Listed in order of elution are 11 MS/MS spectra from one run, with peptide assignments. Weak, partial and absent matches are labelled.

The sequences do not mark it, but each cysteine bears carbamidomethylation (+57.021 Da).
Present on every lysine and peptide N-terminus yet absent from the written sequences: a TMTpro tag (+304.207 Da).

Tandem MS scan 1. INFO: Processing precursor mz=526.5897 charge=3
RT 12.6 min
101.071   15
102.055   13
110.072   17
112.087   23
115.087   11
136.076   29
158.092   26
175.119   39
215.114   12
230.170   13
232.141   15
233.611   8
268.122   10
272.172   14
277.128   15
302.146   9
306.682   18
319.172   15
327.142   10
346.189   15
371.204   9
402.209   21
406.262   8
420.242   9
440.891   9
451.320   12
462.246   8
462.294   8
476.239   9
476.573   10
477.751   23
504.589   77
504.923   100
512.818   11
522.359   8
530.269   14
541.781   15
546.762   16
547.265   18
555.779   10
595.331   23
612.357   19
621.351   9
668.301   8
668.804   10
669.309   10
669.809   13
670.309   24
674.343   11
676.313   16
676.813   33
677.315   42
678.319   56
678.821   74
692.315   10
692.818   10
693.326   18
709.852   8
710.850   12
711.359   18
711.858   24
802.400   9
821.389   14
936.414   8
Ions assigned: 504.923 = precursor-CH4SO+++ iso1, 504.589 = precursor-CH4SO+++, 175.119 = y1, 136.076 = imm(Y), 158.092 = y1-NH3, 112.087 = imm(R-NH3), 402.209 = y4-CH4SO, 693.326 = b9-H2O++ iso2, 547.265 = b6-NH3++, 319.172 = y3, 232.141 = y2, 346.189 = b3++, 101.071 = imm(Q), 530.269 = y5-CH4SO, 821.389 = y7-CH4SO, 215.114 = y2-NH3, 674.343 = b3-NH3, 692.818 = b9-H2O++ iso1, 555.779 = b6++, 692.315 = b9-H2O++, 302.146 = y3-NH3, 802.400 = b4-NH3, 420.242 = b1, 936.414 = y8-CH4SO
Call: DRDQYQM(ox)SGR with an M+2 precursor (high)
Matched intensity: 44%

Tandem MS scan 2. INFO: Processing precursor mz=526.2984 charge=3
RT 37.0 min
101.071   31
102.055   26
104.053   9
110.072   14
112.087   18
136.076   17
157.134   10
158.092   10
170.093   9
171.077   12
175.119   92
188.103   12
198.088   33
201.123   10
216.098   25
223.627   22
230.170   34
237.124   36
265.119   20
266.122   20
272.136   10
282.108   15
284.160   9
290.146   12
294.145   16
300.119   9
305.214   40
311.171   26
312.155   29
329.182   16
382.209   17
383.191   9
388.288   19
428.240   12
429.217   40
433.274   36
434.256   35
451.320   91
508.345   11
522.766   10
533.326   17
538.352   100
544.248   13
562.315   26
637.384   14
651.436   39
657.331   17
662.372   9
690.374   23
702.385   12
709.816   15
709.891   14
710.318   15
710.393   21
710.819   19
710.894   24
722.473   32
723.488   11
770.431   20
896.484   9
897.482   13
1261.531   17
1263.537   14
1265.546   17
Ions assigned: 175.119 = y1, 429.217 = y3-NH3, 305.214 = intact tag, 433.274 = b1, 101.071 = imm(Q), 102.055 = imm(E), 562.315 = b2, 690.374 = b3, 223.627 = y3++, 112.087 = imm(R-NH3), 657.331 = y5-NH3, 544.248 = y4-NH3, 290.146 = y2, 428.240 = y3-H2O, 272.136 = y2-H2O, 158.092 = y1-NH3
Call: QEQVLLDRDR with an M+1 precursor (high)
Matched intensity: 30%

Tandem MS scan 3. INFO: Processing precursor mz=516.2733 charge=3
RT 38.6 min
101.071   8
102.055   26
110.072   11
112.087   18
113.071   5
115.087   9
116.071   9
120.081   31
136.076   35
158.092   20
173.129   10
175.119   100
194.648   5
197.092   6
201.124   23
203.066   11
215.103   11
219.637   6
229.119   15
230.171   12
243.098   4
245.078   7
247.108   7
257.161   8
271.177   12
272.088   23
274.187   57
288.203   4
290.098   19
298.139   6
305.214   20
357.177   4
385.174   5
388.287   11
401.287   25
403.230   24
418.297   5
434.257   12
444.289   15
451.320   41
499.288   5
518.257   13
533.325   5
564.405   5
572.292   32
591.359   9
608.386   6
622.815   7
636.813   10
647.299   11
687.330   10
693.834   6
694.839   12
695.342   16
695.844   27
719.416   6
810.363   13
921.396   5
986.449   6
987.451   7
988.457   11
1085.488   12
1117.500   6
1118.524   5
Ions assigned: 175.119 = y1, 274.187 = y2, 136.076 = imm(Y), 572.292 = b6++, 120.081 = imm(F), 102.055 = imm(E), 403.230 = y3, 201.124 = internal-EV-CO, 305.214 = intact tag, 158.092 = y1-NH3, 112.087 = imm(R-NH3), 229.119 = internal-EV, 518.257 = y4, 810.363 = y6, 1085.488 = y8, 647.299 = y5, 636.813 = b7++, 591.359 = b2-NH3, 257.161 = y2-NH3, 101.071 = imm(Q), 245.078 = internal-ED, 608.386 = b2, 719.416 = b3-NH3, 921.396 = y7-NH3
Call: RFQYEDEVR with an M+1 precursor (high)
Matched intensity: 55%

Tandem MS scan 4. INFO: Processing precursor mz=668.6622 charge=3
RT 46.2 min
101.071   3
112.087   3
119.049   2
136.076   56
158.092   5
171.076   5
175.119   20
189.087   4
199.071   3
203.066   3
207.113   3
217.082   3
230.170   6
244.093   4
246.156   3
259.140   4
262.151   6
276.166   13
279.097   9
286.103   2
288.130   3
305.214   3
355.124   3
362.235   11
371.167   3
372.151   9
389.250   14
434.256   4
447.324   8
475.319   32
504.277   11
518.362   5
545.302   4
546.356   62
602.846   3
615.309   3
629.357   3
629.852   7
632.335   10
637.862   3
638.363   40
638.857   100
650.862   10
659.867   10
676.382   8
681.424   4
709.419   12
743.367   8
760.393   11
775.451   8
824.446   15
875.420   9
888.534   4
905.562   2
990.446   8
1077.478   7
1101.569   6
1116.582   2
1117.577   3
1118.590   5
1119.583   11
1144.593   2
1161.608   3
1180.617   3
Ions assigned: 546.356 = b3, 136.076 = imm(Y), 475.319 = b2, 175.119 = y1, 824.446 = b5, 389.250 = y3, 276.166 = y2, 709.419 = b4, 362.235 = b1, 760.393 = y6, 504.277 = y4, 632.335 = y5, 875.420 = y7, 279.097 = internal-YD, 372.151 = internal-DQQ, 990.446 = y8, 743.367 = y6-NH3, 447.324 = a2, 1077.478 = y9, 518.362 = a3, 171.076 = internal-TS-H2O, 158.092 = y1-NH3, 244.093 = internal-DQ, 189.087 = internal-TS, 681.424 = a4, 259.140 = y2-NH3, 199.071 = internal-DT-H2O, 615.309 = y5-NH3, 217.082 = internal-DT, 203.066 = internal-SD, 112.087 = imm(R-NH3), 101.071 = imm(Q), 305.214 = intact tag
Call: GLAYDTSDDQQDITR with an M+2 precursor (high)
Matched intensity: 58%

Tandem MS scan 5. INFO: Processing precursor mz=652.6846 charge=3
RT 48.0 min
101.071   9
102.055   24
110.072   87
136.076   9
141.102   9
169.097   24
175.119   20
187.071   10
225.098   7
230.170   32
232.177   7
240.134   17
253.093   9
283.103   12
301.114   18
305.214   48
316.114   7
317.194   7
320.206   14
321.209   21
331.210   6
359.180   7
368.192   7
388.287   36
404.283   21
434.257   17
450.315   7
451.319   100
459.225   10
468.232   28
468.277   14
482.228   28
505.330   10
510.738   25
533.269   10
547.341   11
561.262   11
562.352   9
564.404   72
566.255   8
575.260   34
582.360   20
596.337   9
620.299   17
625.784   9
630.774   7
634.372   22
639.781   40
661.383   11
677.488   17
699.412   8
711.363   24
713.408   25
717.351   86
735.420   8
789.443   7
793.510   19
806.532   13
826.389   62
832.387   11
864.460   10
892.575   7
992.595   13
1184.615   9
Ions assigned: 451.319 = y1, 110.072 = imm(H), 564.404 = y2, 826.389 = b4, 305.214 = intact tag, 639.781 = b8++, 575.260 = b7++, 482.228 = b5++, 510.738 = b6++, 711.363 = b3, 102.055 = imm(E), 677.488 = y3, 468.277 = b1, 992.595 = y6, 806.532 = y4, 187.071 = internal-GE, 101.071 = imm(Q), 253.093 = internal-DH, 136.076 = imm(Y), 596.337 = b2, 566.255 = b7-H2O++, 225.098 = internal-DH-CO, 316.114 = internal-GEE, 630.774 = b8-H2O++
Call: YQDDHGEEILK with an M+1 precursor (high)
Matched intensity: 51%

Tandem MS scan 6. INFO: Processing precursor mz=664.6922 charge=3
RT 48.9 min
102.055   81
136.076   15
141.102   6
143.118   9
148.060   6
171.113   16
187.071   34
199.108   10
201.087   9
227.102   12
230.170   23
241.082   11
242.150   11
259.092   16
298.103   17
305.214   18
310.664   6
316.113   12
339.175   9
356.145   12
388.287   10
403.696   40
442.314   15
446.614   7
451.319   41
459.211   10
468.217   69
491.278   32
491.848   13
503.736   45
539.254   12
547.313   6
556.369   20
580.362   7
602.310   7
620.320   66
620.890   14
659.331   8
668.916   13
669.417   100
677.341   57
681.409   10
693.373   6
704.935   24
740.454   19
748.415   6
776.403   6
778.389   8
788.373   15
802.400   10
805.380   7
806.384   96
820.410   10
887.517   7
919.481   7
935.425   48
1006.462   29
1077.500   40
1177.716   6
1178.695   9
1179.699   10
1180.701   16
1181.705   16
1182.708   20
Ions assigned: 102.055 = imm(E), 451.319 = y1, 305.214 = intact tag, 136.076 = imm(Y), 681.409 = y3, 802.400 = b5-H2O, 820.410 = b5, 778.389 = y11-NH3++, 919.481 = b6, 580.362 = y2, 547.313 = b2
Call: NQADSVVYQ(deam)TEK with an M+1 precursor (low) or NQADSVVYQTEK with an M+2 precursor (very low)

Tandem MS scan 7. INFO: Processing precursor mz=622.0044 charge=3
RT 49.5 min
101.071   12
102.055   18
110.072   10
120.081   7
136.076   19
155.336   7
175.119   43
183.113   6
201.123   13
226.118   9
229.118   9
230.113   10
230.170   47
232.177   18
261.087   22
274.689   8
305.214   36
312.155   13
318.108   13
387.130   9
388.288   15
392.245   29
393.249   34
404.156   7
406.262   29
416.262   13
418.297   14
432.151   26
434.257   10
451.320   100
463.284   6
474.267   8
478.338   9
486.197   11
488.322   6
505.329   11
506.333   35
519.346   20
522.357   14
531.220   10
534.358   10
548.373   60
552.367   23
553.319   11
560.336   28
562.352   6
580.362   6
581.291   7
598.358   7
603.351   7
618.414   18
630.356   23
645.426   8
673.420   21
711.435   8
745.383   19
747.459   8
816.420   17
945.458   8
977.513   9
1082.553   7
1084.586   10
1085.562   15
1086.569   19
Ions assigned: 451.320 = y1, 305.214 = intact tag, 552.367 = y2, 519.346 = b2, 618.414 = b3, 102.055 = imm(E), 418.297 = b1, 534.358 = y2-H2O, 977.513 = b6, 747.459 = b4
Call: LTVEDDADM(ox)TK with an M+2 precursor (fairly high)
Matched intensity: 23%

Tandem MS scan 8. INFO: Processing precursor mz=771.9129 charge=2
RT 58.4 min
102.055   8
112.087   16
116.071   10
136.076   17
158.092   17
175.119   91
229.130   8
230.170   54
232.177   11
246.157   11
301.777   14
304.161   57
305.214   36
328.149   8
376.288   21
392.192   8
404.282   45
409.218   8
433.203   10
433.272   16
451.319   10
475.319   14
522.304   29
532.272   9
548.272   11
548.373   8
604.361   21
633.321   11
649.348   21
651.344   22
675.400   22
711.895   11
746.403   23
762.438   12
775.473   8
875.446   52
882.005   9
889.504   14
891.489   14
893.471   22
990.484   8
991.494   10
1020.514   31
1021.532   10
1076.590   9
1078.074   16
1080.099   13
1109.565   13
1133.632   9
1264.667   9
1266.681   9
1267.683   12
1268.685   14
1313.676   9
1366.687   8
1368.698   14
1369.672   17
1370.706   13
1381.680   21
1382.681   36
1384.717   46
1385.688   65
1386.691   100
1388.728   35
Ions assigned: 175.119 = y1, 305.214 = intact tag, 1020.514 = b6, 522.304 = y4, 651.344 = y5, 893.471 = y7, 649.348 = b3, 136.076 = imm(Y), 158.092 = y1-NH3, 433.272 = b1, 112.087 = imm(R-NH3), 891.489 = b5, 1109.565 = y9, 762.438 = b4, 246.157 = y2, 102.055 = imm(E), 392.192 = y3-NH3, 409.218 = y3, 229.130 = y2-NH3
Call: QSELEEIYAR with an M+1 precursor (high)
Matched intensity: 30%

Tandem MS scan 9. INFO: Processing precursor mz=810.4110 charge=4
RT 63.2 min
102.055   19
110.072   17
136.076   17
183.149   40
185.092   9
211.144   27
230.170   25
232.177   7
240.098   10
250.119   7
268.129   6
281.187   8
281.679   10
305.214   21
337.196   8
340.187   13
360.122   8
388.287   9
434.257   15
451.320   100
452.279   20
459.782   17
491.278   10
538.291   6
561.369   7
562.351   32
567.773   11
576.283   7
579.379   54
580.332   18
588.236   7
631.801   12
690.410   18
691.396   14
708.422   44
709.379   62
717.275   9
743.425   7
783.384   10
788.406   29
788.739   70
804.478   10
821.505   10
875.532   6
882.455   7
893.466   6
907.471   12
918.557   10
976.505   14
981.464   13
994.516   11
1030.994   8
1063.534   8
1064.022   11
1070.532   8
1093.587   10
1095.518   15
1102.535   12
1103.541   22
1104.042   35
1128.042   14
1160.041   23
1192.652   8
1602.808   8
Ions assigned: 451.320 = y1, 709.379 = b3, 579.379 = y2, 708.422 = y3, 183.149 = internal-PL-CO, 562.351 = y2-NH3, 211.144 = internal-PL, 1160.041 = b18++, 305.214 = intact tag, 452.279 = b1, 102.055 = imm(E), 690.410 = y3-H2O, 110.072 = imm(H), 459.782 = y5++, 1095.518 = b17++, 691.396 = y3-NH3, 976.505 = b6-H2O, 340.187 = internal-EPL, 981.464 = b15++, 994.516 = b6, 1064.022 = y16-NH3++, 281.679 = y2-NH3++, 821.505 = y4, 804.478 = y4-NH3, 1093.587 = b7, 918.557 = y5, 717.275 = internal-PM(ox)DVEE, 185.092 = internal-PS, 1030.994 = b16++, 1192.652 = b8, 1602.808 = b12, 360.122 = internal-PM(ox)D, 561.369 = y2-H2O, 588.236 = internal-PM(ox)DVE, 893.466 = b5
Call: FQEPSTVVGESHPM(ox)DVEEPLEQK with an M+2 precursor (high)
Matched intensity: 63%

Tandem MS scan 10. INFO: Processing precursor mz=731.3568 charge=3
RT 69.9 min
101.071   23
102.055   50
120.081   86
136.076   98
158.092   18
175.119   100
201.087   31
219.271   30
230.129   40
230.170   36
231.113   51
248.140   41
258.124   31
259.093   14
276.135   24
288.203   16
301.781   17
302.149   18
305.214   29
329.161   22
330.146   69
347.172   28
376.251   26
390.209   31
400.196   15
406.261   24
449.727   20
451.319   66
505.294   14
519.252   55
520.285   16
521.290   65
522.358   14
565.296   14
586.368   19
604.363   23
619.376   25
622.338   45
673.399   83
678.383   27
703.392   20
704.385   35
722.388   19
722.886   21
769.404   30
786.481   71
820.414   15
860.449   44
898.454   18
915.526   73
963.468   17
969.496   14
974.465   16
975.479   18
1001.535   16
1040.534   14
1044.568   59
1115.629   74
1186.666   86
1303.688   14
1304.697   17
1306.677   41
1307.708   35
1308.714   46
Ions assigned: 175.119 = y1, 120.081 = imm(F), 102.055 = imm(E), 622.338 = b3, 230.129 = y4-NH3++, 769.404 = b4, 305.214 = intact tag, 406.261 = b1, 898.454 = b5, 158.092 = y1-NH3, 288.203 = y2, 1040.534 = b7, 969.496 = b6
Call: TSEFEAAIENGDM(ox)TSLR with an M+1 precursor (fairly high)
Matched intensity: 21%

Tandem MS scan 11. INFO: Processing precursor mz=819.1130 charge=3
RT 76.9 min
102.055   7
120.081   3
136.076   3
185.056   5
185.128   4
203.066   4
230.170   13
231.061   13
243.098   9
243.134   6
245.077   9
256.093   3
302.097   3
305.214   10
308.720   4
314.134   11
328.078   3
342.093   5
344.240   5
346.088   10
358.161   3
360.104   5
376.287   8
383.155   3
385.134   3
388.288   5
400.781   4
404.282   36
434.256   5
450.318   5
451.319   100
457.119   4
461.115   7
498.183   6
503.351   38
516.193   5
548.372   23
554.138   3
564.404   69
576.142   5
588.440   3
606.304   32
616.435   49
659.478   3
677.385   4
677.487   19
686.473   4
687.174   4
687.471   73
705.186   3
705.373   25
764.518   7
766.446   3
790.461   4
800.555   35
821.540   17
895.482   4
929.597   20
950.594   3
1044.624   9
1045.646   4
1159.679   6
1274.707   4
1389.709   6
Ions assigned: 451.319 = y1, 687.471 = b4, 564.404 = y2, 616.435 = b3, 503.351 = b2, 404.282 = b1, 800.555 = b5, 929.597 = b6, 677.487 = y3, 821.540 = y5, 231.061 = internal-DD, 346.088 = internal-DDD, 305.214 = intact tag, 1044.624 = b7, 245.077 = internal-ED, 376.287 = a1, 764.518 = y4, 102.055 = imm(E), 461.115 = internal-DDDD, 243.134 = internal-LE, 1389.709 = b10, 342.093 = internal-EDD-H2O, 360.104 = internal-EDD, 185.128 = internal-LA, 203.066 = internal-DD-CO, 302.097 = internal-DEG, 588.440 = a3, 659.478 = y3-H2O, 358.161 = internal-LED
Call: VVLALEDDDDDEGSLIK with an M+1 precursor (high)
Matched intensity: 71%

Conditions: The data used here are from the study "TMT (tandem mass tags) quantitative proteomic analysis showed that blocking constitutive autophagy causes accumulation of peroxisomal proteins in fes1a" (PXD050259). The sample under study is from Arabidopsis thaliana. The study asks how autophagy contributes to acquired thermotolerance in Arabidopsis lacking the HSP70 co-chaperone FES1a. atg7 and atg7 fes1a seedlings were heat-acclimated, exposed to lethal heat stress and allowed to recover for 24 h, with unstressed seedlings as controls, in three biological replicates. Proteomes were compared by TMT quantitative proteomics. The enzyme used for digestion was trypsin. Acquired on Q Exactive HF with HCD.